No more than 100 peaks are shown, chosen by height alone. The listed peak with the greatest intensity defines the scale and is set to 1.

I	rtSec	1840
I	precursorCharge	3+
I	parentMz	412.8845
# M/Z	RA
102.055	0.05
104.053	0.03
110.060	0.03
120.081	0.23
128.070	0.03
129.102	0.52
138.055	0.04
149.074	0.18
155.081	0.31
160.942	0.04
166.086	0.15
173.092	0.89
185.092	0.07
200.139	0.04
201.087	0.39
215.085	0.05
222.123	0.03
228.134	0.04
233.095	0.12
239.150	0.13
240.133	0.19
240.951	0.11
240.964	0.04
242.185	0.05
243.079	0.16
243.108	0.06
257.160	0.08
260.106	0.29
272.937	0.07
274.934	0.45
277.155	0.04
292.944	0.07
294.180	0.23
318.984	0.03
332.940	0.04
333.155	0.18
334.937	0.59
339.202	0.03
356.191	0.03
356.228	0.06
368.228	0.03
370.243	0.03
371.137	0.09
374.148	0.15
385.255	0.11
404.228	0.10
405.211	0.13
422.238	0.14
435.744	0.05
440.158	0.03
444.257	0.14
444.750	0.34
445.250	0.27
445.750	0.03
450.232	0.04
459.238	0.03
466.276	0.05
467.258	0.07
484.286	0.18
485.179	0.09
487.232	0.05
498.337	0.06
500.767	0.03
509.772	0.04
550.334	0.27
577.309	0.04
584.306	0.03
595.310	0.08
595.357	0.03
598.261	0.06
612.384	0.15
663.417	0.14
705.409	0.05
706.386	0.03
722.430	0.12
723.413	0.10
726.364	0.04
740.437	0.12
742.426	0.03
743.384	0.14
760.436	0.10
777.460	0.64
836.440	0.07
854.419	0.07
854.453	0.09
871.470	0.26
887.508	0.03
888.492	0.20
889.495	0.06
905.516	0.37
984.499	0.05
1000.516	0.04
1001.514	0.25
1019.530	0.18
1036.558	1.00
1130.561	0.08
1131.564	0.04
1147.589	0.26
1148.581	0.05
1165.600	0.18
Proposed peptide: AEMQNLKQKF
Est. probability: 0.99
Molecular formula: C54H89N15O16S; Protein match: Hyaluronan mediated motility receptor (HMMR, O75330); Position in protein: 316-325; Residues whose order the peaks leave open: none
Peak annotations:
| m/z | ion |
|---|---|
| 102.055 | imm E |
| 104.053 | imm M |
| 120.081 | imm F |
| 166.086 | y1+ |
| 173.092 | a2+ |
| 200.139 | int(NL-CO) |
| 201.087 | b2+ |
| 228.134 | int(NL) |
| 242.185 | int(LK) |
| 243.108 | int(QN) |
| 257.160 | int(KQ) |
| 260.106 | int(MQ) |
| 277.155 | y2-NH3+ |
| 294.180 | y2+ |
| 356.191 | int(QNL) |
| 356.228 | int(NLK) |
| 370.243 | int(LKQ) |
| 374.148 | int(MQN) |
| 385.255 | int(KQK) |
| 404.228 | y3-H2O+ |
| 405.211 | y3-NH3+ |
| 422.238 | y3+ |
| 444.750 | y7-NH3++ |
| 445.250 | y7-NH3++ iso1 |
| 445.750 | y7-NH3++ iso2 |
| 484.286 | int(QNLK) |
| 487.232 | int(MQNL) |
| 498.337 | int(LKQK) |
| 550.334 | y4+ |
| 663.417 | y5+ |
| 760.436 | y6-NH3+ |
| 777.460 | y6+ |
| 888.492 | y7-NH3+ |
| 889.495 | y7-NH3+ iso1 |
| 905.516 | y7+ |
| 1019.530 | y8-NH3+ |
| 1036.558 | y8+ |
| 1147.589 | y9-H2O+ |
| 1165.600 | y9+ |

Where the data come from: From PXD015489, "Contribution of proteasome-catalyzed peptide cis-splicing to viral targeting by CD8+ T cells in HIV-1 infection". Organism(s): Homo sapiens. Experimental condition: strain: C8166; material: T cell line cells; treatment: HIV-1 IIIB infection; extract: HLA class I-bound peptides (W6/32 immunoprecipitation). The experiment did not involve protease digestion of the sample. The spectra were recorded on Orbitrap Fusion Lumos.